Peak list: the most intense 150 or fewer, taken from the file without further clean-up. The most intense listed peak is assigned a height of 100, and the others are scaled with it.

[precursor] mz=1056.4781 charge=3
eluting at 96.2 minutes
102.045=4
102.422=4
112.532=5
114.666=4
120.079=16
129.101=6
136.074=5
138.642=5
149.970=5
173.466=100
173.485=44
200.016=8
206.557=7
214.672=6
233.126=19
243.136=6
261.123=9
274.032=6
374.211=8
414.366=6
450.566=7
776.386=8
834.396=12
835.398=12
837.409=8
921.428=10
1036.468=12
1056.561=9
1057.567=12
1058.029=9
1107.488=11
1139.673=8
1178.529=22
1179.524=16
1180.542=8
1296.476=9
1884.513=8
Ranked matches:
1. YIQDFGIVEEDC[+57.0215]FPYIAADSPC[+57.0215]TLSEK - 90%
Chemical formula: C141H207N31O48S2
Calculated monoisotopic mass: 3166.4151 Da
Matched intensity: 26%
Protein match: Dipeptidyl peptidase 1-like protein (ROHU_006213, A0A498N5Q8)
Protein's organism: Labeo rohita
Observed mass: 3166.412 Da
Stretches of unproven order: Y1-I7, V8-I16, A18-D19, P21-K27
Marked peaks:
- imm(F), 120.079
- y1-H2O, 129.101
- imm(Y), 136.074
- y7, 834.396
- y7 isotope, 835.398
- b7, 837.409
- y8, 921.428
- y10, 1107.488
- y11, 1178.529
- y11 isotope, 1179.524

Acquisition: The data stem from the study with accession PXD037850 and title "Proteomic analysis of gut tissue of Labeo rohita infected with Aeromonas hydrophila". The origin of the sample is Labeo rohita. Proteolytic enzyme: trypsin. Fragment spectra were generated by HCD and measured on Orbitrap Fusion.